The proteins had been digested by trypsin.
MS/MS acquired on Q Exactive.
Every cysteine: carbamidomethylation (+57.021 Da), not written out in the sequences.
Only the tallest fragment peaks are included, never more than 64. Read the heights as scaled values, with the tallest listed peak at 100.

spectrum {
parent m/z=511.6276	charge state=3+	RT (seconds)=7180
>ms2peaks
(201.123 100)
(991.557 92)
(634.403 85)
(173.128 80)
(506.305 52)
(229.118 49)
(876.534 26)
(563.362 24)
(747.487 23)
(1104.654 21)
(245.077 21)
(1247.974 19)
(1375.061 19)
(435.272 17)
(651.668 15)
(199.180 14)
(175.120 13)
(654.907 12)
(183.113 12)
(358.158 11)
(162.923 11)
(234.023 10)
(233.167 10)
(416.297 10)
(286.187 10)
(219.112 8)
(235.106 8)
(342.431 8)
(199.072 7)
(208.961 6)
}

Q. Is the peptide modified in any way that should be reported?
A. Modifications to report: none.

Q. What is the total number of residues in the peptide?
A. 13 residues.

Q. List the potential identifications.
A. VESLLDEIAFLRK
ID confidence: confident

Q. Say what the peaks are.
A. 416.297 = y3, 563.362 = y4, 634.403 = y5, 747.487 = y6, 876.534 = y7, 991.557 = y8, 229.118 = b2, 286.187 = y2-NH3, 201.123 = a2, 219.112 = internal AF, 245.077 = internal DE, 358.158 = internal LDE

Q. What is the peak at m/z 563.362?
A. The annotation at m/z 563.362 is y4, which stands for the last 4 residues (FLRK), charge 1+.